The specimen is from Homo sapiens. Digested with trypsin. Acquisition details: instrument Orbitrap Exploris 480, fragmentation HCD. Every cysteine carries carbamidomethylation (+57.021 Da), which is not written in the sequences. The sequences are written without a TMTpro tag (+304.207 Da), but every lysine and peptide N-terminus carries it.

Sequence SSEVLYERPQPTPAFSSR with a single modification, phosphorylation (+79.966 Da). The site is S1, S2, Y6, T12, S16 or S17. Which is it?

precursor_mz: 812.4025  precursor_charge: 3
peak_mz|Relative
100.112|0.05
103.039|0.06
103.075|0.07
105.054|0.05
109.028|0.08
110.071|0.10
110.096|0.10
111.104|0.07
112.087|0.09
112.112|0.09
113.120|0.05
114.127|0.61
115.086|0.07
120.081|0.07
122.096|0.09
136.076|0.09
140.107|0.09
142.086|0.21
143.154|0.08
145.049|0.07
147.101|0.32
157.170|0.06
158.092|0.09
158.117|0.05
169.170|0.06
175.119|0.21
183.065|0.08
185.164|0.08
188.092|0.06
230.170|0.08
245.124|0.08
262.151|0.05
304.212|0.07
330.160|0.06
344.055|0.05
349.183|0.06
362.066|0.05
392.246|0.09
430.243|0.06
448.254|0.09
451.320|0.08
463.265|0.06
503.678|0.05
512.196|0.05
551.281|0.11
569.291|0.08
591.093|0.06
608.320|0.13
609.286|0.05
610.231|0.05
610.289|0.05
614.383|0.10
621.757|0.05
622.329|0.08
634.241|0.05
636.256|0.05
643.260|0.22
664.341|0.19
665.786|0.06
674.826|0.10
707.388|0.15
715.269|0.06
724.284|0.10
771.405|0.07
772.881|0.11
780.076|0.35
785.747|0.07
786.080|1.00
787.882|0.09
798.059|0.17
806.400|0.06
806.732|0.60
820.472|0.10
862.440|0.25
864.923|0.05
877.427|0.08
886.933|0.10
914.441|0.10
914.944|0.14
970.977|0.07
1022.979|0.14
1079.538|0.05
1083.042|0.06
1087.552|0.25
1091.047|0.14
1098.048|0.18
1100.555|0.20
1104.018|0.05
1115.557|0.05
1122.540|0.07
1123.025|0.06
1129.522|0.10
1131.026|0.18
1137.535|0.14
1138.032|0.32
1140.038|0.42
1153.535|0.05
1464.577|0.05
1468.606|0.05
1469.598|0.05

Fits Y6, not S2: b3 at 608.320, b4 at 707.388 and y15²⁺ at 914.441. Placement on Y6 fits b3 at 608.320, b4 at 707.388 and y15²⁺ at 914.441; placement on S1 does not. Looking at b8²⁺ at 674.826, y8 at 862.440 and y10 at 1087.552, the match is with Y6, not with T12. The site of modification is Y6; the peptide is SSEVLY(ph)ERPQPTPAFSSR.

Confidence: 0.99
Peak annotations: 112.087 imm R-NH3; 120.081 imm F; 136.076 imm Y; 158.092 y1-NH3; 175.119 y1; 245.124 y2-NH3; 262.151 y2; 349.183 y3; 392.246 b1; 608.320 b3; 622.329 y11²⁺; 664.341 y6; 674.826 b8²⁺; 707.388 b4; 806.400 parent-H2O³⁺; 806.732 parent-NH3³⁺; 820.472 b5; 862.440 y8; 877.427 b12-H2O²⁺; 914.441 y15²⁺; 914.944 y15²⁺ isotope; 1087.552 y10